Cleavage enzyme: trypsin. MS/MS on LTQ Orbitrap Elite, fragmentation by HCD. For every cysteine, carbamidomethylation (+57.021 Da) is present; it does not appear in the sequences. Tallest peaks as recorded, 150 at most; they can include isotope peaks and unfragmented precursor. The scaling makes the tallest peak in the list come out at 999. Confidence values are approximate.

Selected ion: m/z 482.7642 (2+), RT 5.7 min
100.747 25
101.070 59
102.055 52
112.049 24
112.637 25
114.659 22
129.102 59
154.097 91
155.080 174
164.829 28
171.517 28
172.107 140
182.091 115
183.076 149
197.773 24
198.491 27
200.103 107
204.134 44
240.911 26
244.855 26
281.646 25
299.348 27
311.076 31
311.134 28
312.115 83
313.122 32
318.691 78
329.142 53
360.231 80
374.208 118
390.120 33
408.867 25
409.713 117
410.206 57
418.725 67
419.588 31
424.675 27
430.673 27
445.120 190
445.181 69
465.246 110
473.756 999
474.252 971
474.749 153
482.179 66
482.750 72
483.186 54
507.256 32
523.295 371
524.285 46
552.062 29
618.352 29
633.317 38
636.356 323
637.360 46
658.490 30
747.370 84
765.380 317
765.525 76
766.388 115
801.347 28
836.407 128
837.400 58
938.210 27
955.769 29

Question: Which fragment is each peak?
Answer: 204.134 = y2, 360.231 = y3, 523.295 = y4, 636.356 = y5, 318.691 = y5++, 418.725 = y7++, 200.103 = b2, 329.142 = b3, 409.713 = b7++, 129.102 = y1-H2O, 374.208 = y6-H2O++, 410.206 = y7-NH3++, 182.091 = b2-H2O, 183.076 = b2-NH3, 311.134 = b3-H2O, 312.115 = b3-NH3, 101.070 = a1, 172.107 = a2, 473.756 = precursor-H2O++, 474.252 = precursor-NH3++, 102.055 = E immonium, 313.122 = b3-NH3 isotope, 474.749 = precursor-NH3++ isotope, 637.360 = y5 isotope

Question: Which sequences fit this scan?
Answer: QAELYRGK [0.99]

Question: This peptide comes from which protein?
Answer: Phosphoribosylaminoimidazole-succinocarboxamide synthase (purC, P0A7D9), residues 4 to 11.

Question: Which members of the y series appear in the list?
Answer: y2, y3, y4, y5 and y7.